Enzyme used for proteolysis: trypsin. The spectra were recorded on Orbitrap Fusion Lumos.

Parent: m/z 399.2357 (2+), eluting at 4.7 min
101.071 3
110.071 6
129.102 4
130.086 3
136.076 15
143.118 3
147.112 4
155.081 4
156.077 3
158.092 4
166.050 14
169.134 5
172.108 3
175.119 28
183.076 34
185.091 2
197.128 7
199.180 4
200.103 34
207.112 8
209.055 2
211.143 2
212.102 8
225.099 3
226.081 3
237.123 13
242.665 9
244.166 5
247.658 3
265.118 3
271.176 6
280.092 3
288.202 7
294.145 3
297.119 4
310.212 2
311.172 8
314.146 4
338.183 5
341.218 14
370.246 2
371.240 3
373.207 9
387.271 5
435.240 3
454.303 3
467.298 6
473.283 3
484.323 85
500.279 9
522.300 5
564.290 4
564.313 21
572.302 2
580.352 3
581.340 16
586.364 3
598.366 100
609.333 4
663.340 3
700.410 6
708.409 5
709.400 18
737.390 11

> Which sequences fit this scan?
AQNPVLR, 98%

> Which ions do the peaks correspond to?
101.071 -> immonium Q, 158.092 -> y1-NH3, 169.134 -> internal PV-CO, 172.108 -> a2, 175.119 -> y1, 183.076 -> b2-NH3, 197.128 -> internal PV, 200.103 -> b2, 212.102 -> internal NP, 242.665 -> y4++, 271.176 -> y2-NH3, 288.202 -> y2, 297.119 -> b3-NH3, 310.212 -> internal PVL, 311.172 -> internal NPV, 314.146 -> b3, 370.246 -> y3-NH3, 387.271 -> y3, 467.298 -> y4-NH3, 484.323 -> y4, 581.340 -> y5-NH3, 598.366 -> y5, 709.400 -> y6-NH3

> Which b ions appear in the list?
b2 and b3.

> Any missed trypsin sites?
Missed sites: 0.

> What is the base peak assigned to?
The signal at m/z 598.366 is annotated y5: the last 5 residues (NPVLR), charge 1+.